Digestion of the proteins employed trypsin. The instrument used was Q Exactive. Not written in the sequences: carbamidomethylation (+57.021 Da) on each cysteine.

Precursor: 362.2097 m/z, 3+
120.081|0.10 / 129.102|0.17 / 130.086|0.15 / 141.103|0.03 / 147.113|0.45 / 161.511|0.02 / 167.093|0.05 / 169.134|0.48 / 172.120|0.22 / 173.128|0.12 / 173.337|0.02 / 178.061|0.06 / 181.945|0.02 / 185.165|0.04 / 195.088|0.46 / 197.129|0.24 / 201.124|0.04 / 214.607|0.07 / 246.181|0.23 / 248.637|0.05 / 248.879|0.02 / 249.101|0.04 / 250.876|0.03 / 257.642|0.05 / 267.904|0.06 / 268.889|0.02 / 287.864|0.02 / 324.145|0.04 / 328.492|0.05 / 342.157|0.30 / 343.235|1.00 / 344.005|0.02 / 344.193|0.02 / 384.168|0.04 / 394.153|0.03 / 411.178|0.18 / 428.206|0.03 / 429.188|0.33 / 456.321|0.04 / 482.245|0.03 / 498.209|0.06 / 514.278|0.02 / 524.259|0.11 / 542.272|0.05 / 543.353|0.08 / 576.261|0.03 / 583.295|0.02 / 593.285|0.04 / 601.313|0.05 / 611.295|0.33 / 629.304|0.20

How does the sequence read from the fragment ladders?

A precursor at m/z 362.2097 with charge 3+ means a neutral mass of 1083.607 Da.

Start at 19.018 (water plus a proton) and follow the y series from the C-terminus:
y1 147.113: +128.095 = K
y2 246.181: +99.068 = V
y3 343.235: +97.054 = P
y4 456.321: +113.086 = L/I
y5 543.353: +87.032 = S
Gap between the last y ion and the whole peptide (MH+): 541.26 = a gap, left open

b fragments, read from the N-terminus, starting with one proton (1.007):
b2 195.088: +194.081 = possibly G + H
b3 342.157: +147.069 = F
b4 429.188: +87.031 = S
b5 542.272: +113.084 = L/I
b6 629.304: +87.032 = S

The steps fix <194.081>FSLSLPVK, where a mass stands for residues that they leave open. L stands for leucine or isoleucine, which have the same mass.

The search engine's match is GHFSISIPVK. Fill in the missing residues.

The gap of 194.081 is GH, calculated 194.080.
Whole peptide: calculated 1083.608 Da, measured 1083.607.

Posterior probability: 99%
Matched peaks:
120.081 → imm. F
129.102 → y1-18
130.086 → y1-17
147.113 → y1
167.093 → a2
169.134 → internal-PV-28
172.120 → y3^2
173.128 → internal-SI-28
195.088 → b2
197.129 → internal-PV
201.124 → internal-SI
246.181 → y2
324.145 → b3-18
342.157 → b3
343.235 → y3
411.178 → b4-18
429.188 → b4
456.321 → y4
514.278 → a5
524.259 → b5-18
542.272 → b5
543.353 → y5
601.313 → a6
611.295 → b6-18
629.304 → b6